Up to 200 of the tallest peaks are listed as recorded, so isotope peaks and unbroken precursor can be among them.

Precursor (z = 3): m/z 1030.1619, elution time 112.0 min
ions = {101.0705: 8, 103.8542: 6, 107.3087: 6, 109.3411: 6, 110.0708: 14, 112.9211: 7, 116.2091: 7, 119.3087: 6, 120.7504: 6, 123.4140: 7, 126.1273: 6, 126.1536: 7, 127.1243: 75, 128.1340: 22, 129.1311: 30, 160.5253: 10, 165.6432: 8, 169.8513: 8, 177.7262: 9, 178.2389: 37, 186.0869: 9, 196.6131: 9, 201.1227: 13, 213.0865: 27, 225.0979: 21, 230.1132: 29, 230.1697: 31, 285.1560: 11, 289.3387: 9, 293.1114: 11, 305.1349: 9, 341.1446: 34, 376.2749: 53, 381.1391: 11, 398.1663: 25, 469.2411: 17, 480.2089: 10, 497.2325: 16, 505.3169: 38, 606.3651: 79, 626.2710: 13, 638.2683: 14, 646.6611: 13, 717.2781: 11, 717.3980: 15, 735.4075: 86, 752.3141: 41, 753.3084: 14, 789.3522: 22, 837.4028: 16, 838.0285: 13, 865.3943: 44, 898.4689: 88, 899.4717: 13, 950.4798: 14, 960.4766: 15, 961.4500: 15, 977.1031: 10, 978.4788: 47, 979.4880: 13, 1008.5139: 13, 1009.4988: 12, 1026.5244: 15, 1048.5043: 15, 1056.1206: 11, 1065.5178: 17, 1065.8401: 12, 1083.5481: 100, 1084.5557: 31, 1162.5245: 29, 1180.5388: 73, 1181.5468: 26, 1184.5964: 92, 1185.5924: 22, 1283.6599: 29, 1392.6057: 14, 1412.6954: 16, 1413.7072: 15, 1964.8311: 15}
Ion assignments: 376.2749 y1 +K(tmt), 505.3169 y2 +E, 606.3651 y3 +T, 735.4075 y4 +E, 898.4689 y5 +Y, 1026.5244 y6 +Q, 1083.5481 y7 +G, 1184.5964 y8 +T, 1283.6599 y9 +V, 1412.6954 y10 +E, 225.0979 b2 +HS, 638.2683 b6, 752.3141 b7 +N, 865.3943 b8 +L, 978.4788 b9 +L, 1065.5178 b10 +S, 1180.5388 b11 +D, 1392.6057 b13 +PD, 789.3522 b15^2+ +QG, 717.3980 y4-H2O, 1008.5139 y6-H2O, 1009.4988 y6-NH3, 960.4766 b9-H2O, 961.4500 b9-NH3, 1162.5245 b11-H2O, 837.4028 a8, 950.4798 a9, 186.0869 int(QG), 201.1227 int(LS), 213.0865 int(DP), 285.1560 int(QGV), 293.1114 int(YE), 341.1446 int(PDQ), 398.1663 int(PDQG), 497.2325 int(PDQGV), 101.0705 imm Q, 110.0708 imm H, 230.1697 intact tag, 126.1273 reporter ion, 127.1243 reporter ion, 128.1340 reporter ion, 129.1311 reporter ion, 899.4717 y5 isotope, 979.4880 b9 isotope, 1084.5557 y7 isotope, 1181.5468 b11 isotope, 1185.5924 y8 isotope, 1413.7072 y10 isotope
Possible peptides:
- HSQGPMNLLSDPDQGVEVTGQYETEK(tmt) [very strong]
Mods: a TMT 6/10/11-plex tag on K26 | Elemental formula: C128[13C]4H207N34[15N]O48S | Precursor error: -0.6 ppm | Intensity explained: 81% | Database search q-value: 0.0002 | Measured neutral mass: 3087.464 Da | Residues the ladder does not order: H1-S2, Q3-M6, P12-D13, Q14-G15

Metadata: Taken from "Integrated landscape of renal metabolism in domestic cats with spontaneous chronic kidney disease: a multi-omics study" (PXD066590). The sample was prepared from Felis catus. Recorded for this sample: material: kidney cortex. enzyme=trypsin. Source instrument: Orbitrap Fusion Lumos.